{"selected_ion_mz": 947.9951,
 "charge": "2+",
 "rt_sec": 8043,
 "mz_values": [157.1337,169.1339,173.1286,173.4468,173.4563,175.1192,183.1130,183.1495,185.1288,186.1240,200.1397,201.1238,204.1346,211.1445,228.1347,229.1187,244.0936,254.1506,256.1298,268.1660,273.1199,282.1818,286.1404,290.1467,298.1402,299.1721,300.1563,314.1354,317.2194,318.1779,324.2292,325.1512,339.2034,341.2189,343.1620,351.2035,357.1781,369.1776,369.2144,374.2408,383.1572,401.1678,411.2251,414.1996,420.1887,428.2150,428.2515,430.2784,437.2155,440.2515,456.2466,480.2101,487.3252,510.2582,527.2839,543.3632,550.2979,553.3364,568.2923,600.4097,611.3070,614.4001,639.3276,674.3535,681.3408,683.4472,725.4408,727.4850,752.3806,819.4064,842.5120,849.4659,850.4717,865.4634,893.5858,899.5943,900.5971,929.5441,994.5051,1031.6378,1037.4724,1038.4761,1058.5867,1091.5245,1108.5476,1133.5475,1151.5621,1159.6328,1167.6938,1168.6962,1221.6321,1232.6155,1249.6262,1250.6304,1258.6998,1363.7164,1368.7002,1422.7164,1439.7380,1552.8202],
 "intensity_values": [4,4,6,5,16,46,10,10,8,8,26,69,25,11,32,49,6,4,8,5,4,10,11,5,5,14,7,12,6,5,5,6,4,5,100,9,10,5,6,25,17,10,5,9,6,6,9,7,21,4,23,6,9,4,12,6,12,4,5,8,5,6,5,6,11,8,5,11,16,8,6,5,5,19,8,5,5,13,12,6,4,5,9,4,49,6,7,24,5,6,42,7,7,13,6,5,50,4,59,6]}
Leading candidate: DINIAFINELAMIFDR, 99%
Mods: none
Molecular formula: C86H135N21O25S
Error: +5.2 ppm
Bonds covered: 14 of 15
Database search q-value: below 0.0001
Organism: Fusobacterium nucleatum
Order not shown by the fragments: D1-I2
Peak labels: {"int IA-CO": 157.13, "y1": 175.12, "int IA": 185.13, "int IN-CO": 200.14, "a2": 201.12, "int IN": 228.13, "b2": 229.12, "int NE": 244.09, "y2-NH3": 273.12, "y2": 290.15, "int NIA": 299.17, "b3-H2O": 325.15, "int INI": 341.22, "b3": 343.16, "int INE": 357.18, "y3-NH3": 420.19, "int NELA": 428.22, "a4": 428.25, "y3": 437.22, "b4": 456.25, "b5-NH3": 510.26, "b5": 527.28, "y4": 550.30, "b6": 674.35, "y5": 681.34, "y6": 752.38, "y7": 865.46, "y8": 994.51, "y9-NH3": 1091.52, "y9": 1108.55, "y10": 1221.63, "y11": 1368.70, "y12-NH3": 1422.72, "y12": 1439.74, "y13": 1552.82}
Probable second peptide in the scan: KITLNLPILSAAMDTVTESDLAIALAR [z=3] - y4 430.28, y5 543.36, y6 614.40, b6 683.45, y7 727.49, y8 842.51, b8 893.59, y9 929.54, y10 1058.59, y11 1159.63, y12 1258.70

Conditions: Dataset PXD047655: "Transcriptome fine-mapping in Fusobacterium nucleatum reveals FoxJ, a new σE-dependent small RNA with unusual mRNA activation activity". The material is from Fusobacterium nucleatum subsp. nucleatum ATCC 23726. The sample: strain: ATCC 23726; material: cells; genome: NZ_CP028109.1. Enzyme: trypsin. Tandem mass spectra were obtained on Orbitrap Fusion by means of HCD fragmentation.